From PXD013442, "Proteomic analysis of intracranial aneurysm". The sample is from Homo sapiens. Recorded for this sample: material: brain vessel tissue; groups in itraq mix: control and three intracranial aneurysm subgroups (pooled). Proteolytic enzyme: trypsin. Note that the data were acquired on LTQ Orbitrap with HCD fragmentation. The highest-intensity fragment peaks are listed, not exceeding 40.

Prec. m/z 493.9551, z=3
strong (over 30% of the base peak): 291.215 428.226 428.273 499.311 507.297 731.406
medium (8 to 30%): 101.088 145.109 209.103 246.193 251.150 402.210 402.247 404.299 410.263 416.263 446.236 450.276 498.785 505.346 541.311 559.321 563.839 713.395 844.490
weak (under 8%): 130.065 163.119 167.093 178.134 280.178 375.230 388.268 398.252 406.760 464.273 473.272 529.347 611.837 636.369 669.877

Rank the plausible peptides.
1. [iTRAQ4plex]-LSALSDLHAHK[iTRAQ4plex]: 0.99

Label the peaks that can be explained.
  291.215 y1 +K[iTRAQ4plex]
  428.273 y2 +H
  499.311 y3 +A
  636.369 y4 +H
  375.230 y5(2+) +L
  611.837 y10(2+)
  416.263 b3 +[iTRAQ4plex]-LSA
  529.347 b4 +L
  731.406 b6 +SD
  844.490 b7 +L
  410.263 y2-H2O
  559.321 y9-H2O(2+)
  398.252 b3-H2O
  713.395 b6-H2O
  388.268 a3
  209.103 int HA
  251.150 int LH
  145.109 tag ion